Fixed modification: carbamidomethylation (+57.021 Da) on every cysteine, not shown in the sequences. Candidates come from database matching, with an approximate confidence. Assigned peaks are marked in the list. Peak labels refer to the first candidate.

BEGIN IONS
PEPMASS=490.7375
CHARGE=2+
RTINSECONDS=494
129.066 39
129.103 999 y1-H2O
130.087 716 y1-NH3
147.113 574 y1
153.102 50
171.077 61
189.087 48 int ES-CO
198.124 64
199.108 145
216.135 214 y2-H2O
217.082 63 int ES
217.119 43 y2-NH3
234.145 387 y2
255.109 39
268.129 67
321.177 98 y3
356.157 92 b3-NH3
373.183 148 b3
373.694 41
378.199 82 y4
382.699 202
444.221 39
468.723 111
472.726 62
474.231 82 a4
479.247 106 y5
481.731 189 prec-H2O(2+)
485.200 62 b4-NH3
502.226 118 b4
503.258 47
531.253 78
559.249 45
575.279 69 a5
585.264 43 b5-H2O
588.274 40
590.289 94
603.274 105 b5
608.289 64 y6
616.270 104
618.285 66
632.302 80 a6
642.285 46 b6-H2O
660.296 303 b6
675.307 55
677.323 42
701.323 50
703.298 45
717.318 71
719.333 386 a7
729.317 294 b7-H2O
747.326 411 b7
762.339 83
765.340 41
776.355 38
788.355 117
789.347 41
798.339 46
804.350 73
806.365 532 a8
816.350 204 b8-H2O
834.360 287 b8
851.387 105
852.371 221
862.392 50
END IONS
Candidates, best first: {"RESETGSSK": "45%", "RESETSGSK": "25%"}
Two adjacent residues could be the other way round.
Neutral mass: 979.460 Da

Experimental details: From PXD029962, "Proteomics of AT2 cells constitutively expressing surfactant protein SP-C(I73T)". Source organism: Mus musculus. Experimental condition: strain: C57BL/6J; material: isolated lung alveolar type 2 cells; genotype: wild type (WT/CreERT). Proteolysis: trypsin. MS/MS on Q Exactive HF, fragmentation by HCD.